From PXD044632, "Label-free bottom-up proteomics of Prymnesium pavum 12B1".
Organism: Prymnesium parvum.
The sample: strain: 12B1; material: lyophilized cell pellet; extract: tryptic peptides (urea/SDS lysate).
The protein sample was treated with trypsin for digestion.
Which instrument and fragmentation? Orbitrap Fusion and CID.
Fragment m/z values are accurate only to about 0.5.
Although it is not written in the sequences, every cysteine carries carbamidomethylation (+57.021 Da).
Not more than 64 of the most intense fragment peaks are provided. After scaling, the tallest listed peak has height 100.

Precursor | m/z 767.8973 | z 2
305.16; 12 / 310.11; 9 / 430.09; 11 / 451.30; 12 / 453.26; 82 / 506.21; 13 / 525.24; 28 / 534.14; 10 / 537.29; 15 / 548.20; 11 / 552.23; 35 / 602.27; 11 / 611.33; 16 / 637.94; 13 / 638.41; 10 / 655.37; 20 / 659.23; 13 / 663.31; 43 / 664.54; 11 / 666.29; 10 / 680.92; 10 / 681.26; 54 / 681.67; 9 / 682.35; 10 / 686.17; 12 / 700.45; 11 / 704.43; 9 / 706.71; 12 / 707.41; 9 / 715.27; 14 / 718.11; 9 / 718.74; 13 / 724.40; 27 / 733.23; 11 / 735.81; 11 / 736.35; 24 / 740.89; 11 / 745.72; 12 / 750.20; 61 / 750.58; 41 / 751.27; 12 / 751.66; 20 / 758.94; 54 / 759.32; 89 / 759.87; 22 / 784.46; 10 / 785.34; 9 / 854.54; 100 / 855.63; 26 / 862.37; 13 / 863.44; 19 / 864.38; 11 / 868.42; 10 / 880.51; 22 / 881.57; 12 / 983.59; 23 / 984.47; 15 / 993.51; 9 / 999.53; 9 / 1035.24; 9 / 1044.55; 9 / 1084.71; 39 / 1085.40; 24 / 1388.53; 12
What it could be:
1) ANAGHTEPGAGLAGALK: 99%
Chemical formula: C65H107N21O22 | Error: -6.5 ppm | Backbone bonds with an ion: 4 of 16 | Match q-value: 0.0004 | Observed mass: 1533.780 Da
Fragment matches: {"b5": 451.30, "b6": 552.23, "y13++ or y7-H2O": 611.33, "b7-H2O": 663.31, "b7": 681.26, "y8": 700.45, "precursor-H2O++": 759.32, "y10": 854.54, "y10 iso1": 855.63, "y11": 983.59, "y11 iso1": 984.47, "y12": 1084.71}